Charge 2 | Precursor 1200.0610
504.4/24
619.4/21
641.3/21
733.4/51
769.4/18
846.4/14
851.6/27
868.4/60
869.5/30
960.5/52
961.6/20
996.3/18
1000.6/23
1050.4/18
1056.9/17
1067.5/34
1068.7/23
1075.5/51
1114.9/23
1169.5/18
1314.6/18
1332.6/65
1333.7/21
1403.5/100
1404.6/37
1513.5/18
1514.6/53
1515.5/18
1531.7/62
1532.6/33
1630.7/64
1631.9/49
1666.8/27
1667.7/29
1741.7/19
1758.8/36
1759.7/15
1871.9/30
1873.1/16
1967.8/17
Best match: (+57.02)-NDLQLQVQAEQDNLNDAEER (confidence 55%) / ND(+57.02)LQLQVQAEQDNLNDAEER (confidence 15%)
Measured neutral mass: 2398.107 Da
Fragment matches, assuming the first: {"y4": 504.4, "y5": 619.4, "b5": 641.3, "y6": 733.4, "b6": 769.4, "y7": 846.4, "b7-17": 851.6, "b7": 868.4, "b7 13C": 869.5, "y8": 960.5, "y8 13C": 961.6, "b8": 996.3, "y17^2": 1000.6, "y18^2": 1056.9, "b9": 1067.5, "y9": 1075.5, "y19^2": 1114.9, "y11-18": 1314.6, "y11": 1332.6, "y11 13C": 1333.7, "y12": 1403.5, "y12 13C": 1404.6, "y13": 1531.7, "y13 13C": 1532.6, "y14": 1630.7, "y14 13C": 1631.9, "b14": 1666.8, "b14 13C": 1667.7, "y15-17": 1741.7, "y15": 1758.8, "y15 13C": 1759.7, "y16": 1871.9, "y16 13C": 1873.1}

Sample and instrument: Species: Mus musculus. Conditions of this sample: material: heart ventricle lysate; treatment: anti-RyR2 antibody. Protein digestion was performed with trypsin. Acquired on LTQ Orbitrap Discovery with CID. Low-resolution MS/MS; allow 0.5 m/z on fragment masses.